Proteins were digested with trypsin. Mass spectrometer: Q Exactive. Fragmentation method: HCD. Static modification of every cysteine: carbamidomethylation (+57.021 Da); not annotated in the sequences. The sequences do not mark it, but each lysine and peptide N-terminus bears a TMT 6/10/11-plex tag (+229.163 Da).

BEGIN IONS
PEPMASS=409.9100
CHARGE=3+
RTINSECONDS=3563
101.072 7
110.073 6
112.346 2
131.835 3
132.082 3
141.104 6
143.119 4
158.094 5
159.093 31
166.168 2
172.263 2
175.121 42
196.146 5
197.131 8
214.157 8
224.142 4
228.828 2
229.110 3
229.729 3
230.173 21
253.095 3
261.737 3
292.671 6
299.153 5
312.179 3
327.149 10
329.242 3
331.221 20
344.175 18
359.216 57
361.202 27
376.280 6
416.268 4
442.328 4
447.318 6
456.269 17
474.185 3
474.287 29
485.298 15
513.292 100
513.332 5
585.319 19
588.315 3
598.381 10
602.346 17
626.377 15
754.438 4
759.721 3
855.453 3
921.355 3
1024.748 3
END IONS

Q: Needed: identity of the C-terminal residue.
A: Arginine (R)

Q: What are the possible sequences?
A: EPGLQIWR (confident)

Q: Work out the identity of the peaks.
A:
m/z 513.29: b3
m/z 359.22: b1
m/z 175.12: y1
m/z 159.09: imm. W
m/z 474.29: y3
m/z 361.20: y2
m/z 230.17: intact tag
m/z 331.22: a1
m/z 585.32: y4-NH3
m/z 344.18: y2-NH3
m/z 456.27: b2
m/z 602.35: y4
m/z 626.38: b4
m/z 485.30: a3
m/z 598.38: a4
m/z 101.07: imm. Q
m/z 158.09: y1-NH3
m/z 754.44: b5

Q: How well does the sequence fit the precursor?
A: Theoretical m/z = 409.9064, thus error = +8.7 ppm.

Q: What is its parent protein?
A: Gelsolin (Gsn, P13020, Mus musculus), residues 63 to 70 (other genes whose proteins hold it: 1).

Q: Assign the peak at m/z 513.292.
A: Peak at m/z 513.292, assigned b3: the first 3 residues (EPG), charge 1+.

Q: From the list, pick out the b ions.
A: b1, b2, b3, b4 and b5.